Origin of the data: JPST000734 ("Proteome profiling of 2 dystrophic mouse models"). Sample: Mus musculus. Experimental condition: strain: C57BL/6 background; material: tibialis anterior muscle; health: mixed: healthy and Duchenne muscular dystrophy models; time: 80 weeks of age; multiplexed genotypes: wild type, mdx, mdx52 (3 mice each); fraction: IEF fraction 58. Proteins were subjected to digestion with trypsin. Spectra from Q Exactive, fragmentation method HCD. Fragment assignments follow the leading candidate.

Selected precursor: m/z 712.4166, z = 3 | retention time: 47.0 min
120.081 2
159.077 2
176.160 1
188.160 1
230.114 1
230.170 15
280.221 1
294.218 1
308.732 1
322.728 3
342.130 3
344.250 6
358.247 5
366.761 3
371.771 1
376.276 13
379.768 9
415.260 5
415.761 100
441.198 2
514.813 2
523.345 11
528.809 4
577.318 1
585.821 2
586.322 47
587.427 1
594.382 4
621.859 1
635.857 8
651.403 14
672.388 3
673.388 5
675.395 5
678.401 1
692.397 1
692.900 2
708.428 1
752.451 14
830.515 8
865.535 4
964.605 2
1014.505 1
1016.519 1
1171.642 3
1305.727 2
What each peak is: 120.081 (imm. F), 159.077 (internal TG), 230.114 (internal TGA), 230.170 (cleaved tag), 294.218 (b1++), 322.728 (b2++), 342.130 (internal DPE), 358.247 (b3++), 376.276 (y1), 415.761 (b4++), 441.198 (internal PEDV), 523.345 (y2), 528.809 (b6++), 577.318 (b7-H2O++), 586.322 (b7++), 587.427 (b1), 594.382 (y3), 635.857 (b8++), 651.403 (y4), 692.397 (b9++), 692.900 (b9++ iso1), 752.451 (y5), 830.515 (b4), 865.535 (y6), 964.605 (y7), 1171.642 (b7), 1305.727 (y10)
Proposed peptide: [+229.1629]-K[+229.1629]GADPEDVITGAFK[+229.1629]
Reliability: 99%
Formula: C88[13C]12H162N19[15N]3O28 | Calculated monoisotopic mass: 2134.2243 Da | Precursor mass error: +1.7 ppm | Matched intensity: 84% | Bond coverage: 12 of 13 | Precursor neutral mass: 2134.228 Da | Cleavage: one end was not made by the enzyme | Stretches of unproven order: P5-E6